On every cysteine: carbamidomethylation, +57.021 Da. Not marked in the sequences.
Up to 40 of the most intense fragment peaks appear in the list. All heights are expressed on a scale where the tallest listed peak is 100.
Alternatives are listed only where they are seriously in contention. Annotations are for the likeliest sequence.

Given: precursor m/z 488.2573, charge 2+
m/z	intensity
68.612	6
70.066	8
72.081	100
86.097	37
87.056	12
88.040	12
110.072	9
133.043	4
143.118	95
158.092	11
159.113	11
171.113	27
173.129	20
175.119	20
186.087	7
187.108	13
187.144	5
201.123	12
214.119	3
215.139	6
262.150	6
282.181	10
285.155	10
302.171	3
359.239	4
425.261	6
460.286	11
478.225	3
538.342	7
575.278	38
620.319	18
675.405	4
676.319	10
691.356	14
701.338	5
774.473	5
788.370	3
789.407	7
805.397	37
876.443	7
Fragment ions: imm. V = 72.081; imm. L/I = 86.097; imm. N = 87.056; imm. C(cam) = 133.043; a_2 = 143.118; y_1-17 = 158.092; b_2 = 171.113; y_1 = 175.119; NA internal = 186.087; VN internal = 214.119; b_3 = 285.155; y_3 = 359.239; y_4 = 460.286; y_5 = 620.319; y_6 = 691.356; y_7-17 = 788.370; y_7 = 805.397
Putative IDs: {"AVNACTALR": 0.99}
Mods: only the fixed ones
Chemical formula: C39H70N14O13S
Theoretical neutral mass: 974.4967 Da
Bonds covered: 6 of 8
Precursor neutral mass: 974.500 Da
Order not shown by the fragments: A1-V2, A7-L8

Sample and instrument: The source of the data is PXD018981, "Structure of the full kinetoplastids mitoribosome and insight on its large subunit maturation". Species listed for the study: Leishmania tarentolae and Trypanosoma cruzi cruzi. Data acquired on Q Exactive.